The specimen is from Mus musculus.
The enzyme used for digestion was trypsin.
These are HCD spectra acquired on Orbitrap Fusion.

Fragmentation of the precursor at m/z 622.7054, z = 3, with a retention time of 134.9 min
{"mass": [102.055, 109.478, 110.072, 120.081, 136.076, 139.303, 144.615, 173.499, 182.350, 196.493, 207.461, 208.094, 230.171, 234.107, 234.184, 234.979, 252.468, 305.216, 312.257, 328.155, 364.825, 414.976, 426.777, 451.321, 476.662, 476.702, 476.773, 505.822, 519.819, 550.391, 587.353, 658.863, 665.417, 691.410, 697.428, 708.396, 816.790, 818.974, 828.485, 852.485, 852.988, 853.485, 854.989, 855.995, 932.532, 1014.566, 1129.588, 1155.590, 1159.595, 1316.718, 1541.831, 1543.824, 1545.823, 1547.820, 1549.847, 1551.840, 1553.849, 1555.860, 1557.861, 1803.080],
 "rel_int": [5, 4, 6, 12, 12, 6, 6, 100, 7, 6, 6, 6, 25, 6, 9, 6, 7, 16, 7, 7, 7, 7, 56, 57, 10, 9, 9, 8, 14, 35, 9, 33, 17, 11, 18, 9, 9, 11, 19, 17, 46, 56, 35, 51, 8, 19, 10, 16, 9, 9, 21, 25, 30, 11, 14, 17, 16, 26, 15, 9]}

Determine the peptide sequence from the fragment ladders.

Precursor (3+) at m/z 622.7054: neutral mass 1865.094 Da.

In the y series, reading runs from the C-terminus and begins at water plus a proton (19.018):
y1 451.321: +432.303 = K(+304.21)
y2 550.391: +99.070 = V
y3 665.417: +115.026 = D
y4 828.485: +163.068 = Y
y5 1014.566: +186.081 = W
y6 1129.588: +115.022 = D
Whole peptide (MH+) minus the last y ion: 736.51 = K(+304.21) with the terminal +304.21

The sequence assigned to this spectrum is (+304.21)-K(+304.21)DWYDVK(+304.21), and its computed mass is 1865.087 Da.

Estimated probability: 99%
Fragment matches:
m/z 136.076: immonium Y
m/z 305.216: intact tag
m/z 426.777: b2++
m/z 451.321: y1
m/z 519.819: b3++
m/z 550.391: y2
m/z 658.863: b5++
m/z 665.417: y3
m/z 708.396: b6++
m/z 828.485: y4
m/z 1014.566: y5
m/z 1129.588: y6
m/z 1316.718: b5